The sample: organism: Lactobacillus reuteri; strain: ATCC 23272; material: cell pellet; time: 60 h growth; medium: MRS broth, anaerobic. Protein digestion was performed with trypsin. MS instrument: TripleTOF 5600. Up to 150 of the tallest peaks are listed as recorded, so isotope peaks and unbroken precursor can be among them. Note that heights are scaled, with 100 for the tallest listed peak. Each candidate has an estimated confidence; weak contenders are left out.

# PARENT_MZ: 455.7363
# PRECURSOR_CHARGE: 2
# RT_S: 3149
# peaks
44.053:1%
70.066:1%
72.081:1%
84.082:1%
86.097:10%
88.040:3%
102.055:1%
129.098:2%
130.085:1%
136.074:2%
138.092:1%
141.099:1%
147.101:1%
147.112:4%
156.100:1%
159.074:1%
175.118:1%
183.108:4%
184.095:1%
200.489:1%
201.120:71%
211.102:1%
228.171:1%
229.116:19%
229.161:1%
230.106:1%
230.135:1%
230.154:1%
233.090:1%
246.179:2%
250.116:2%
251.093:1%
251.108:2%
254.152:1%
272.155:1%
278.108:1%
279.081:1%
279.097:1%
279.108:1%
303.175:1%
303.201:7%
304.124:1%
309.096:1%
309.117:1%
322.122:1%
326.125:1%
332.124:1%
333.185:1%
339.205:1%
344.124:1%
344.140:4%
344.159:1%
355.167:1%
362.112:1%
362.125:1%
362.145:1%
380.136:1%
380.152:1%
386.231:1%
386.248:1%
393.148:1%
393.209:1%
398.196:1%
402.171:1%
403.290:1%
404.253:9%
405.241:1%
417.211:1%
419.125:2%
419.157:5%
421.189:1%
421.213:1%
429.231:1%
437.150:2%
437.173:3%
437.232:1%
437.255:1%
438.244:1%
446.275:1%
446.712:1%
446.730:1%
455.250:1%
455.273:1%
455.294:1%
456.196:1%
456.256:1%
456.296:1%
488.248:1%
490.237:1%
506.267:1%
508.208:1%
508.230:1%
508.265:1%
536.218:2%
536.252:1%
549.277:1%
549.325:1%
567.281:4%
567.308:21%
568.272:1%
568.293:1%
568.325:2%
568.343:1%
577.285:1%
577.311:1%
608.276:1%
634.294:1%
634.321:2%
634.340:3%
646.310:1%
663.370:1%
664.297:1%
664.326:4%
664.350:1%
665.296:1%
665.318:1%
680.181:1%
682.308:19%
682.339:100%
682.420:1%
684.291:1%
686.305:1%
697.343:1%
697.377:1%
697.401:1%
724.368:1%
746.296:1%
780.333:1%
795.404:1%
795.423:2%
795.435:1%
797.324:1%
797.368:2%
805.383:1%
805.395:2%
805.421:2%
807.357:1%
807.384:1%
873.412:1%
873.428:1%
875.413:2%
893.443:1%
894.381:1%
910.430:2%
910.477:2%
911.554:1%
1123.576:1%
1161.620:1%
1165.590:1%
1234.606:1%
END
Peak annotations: [(682.34, "y6"), (201.12, "a2"), (567.31, "y5"), (229.12, "b2"), (86.10, "immonium L/I"), (404.25, "y4"), (303.20, "y3"), (344.14, "b3"), (147.11, "y1"), (664.33, "y6-H2O"), (88.04, "a1"), (129.10, "y1-H2O"), (136.07, "immonium Y"), (246.18, "y2"), (795.42, "y7"), (279.10, "int DY"), (72.08, "immonium V"), (211.10, "b2-H2O"), (130.09, "y1-NH3"), (380.14, "int DYT"), (84.08, "immonium K-NH3"), (362.13, "int DYT-H2O"), (386.23, "y4-H2O"), (159.07, "int TG"), (665.32, "y6-NH3"), (228.17, "y2-H2O")]
Best match: DLDYTGVK - confident, 99%
Modified residues: none
Chemical formula: C40H63N9O15
Bond coverage: 7 of 7
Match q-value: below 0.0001
Residues whose order the peaks leave open: none